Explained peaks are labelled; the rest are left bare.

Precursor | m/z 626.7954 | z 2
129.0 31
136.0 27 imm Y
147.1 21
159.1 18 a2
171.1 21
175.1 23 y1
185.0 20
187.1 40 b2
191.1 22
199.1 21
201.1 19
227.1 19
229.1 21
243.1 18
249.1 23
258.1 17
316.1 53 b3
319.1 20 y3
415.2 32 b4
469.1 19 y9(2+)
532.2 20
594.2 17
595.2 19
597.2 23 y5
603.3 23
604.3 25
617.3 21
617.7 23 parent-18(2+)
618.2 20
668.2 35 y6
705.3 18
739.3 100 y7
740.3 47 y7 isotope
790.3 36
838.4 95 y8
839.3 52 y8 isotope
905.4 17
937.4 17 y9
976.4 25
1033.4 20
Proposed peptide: ADEVVAAYDSGR (99%)
Calculated mass: 1251.5731 Da
Error: +2.5 ppm
Neutral mass: 1251.576 Da
Order taken from the database: A1-D2, Y8-D9, S10-G11

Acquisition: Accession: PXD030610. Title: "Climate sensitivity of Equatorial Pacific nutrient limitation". Surface-seawater microbial communities were sampled at five major sites along a tropical Pacific transect running from iron-limited to nitrogen-limited waters, alongside nutrient-addition bioassays and fluorescence measurements. The metaproteomes, focused on Prochlorococcus nutrient-stress and photosystem proteins, were compared across the iron-to-nitrogen limitation transition. The sample: organism: marine plankton community; material: filtered near-surface seawater particles. The digest was prepared with trypsin. Measured on Orbitrap Fusion. Low-resolution MS/MS; allow 0.5 m/z on fragment masses.